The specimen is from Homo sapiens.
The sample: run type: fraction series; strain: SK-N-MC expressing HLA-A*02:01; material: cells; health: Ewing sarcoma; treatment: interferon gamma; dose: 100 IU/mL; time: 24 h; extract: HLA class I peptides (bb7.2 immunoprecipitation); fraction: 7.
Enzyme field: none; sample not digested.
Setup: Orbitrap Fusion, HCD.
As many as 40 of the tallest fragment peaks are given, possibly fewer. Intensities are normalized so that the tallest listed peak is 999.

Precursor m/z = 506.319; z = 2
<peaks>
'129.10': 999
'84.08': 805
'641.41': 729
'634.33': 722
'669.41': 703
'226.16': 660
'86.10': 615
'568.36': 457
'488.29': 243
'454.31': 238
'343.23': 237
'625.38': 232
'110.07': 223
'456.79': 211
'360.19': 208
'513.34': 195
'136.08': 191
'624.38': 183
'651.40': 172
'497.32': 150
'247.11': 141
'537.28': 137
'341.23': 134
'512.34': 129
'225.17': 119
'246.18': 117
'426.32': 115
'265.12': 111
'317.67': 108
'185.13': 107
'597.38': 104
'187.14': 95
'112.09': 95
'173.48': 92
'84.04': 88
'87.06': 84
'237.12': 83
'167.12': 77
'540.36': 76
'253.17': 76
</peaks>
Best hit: RLALNTPKV 99%
PTMs: none | Theoretical neutral mass: 1010.6237 Da | Intensity explained: 47% | Protein's organism: Homo sapiens | Neutral mass: 1010.623 Da | Residues the ladder does not order: R1-A3, K8-V9
Peak annotations: 84.08 = imm. K-NH3 | 86.10 = imm. L/I | 87.06 = imm. N | 112.09 = imm. R-NH3 | 246.18 = y2 | 253.17 = b2-NH3 | 341.23 = b3 | 343.23 = y3 | 426.32 = a4 | 454.31 = b4 | 497.32 = precursor-H2O++ | 540.36 = a5 | 568.36 = b5 | 641.41 = a6 | 651.40 = b6-H2O | 669.41 = b6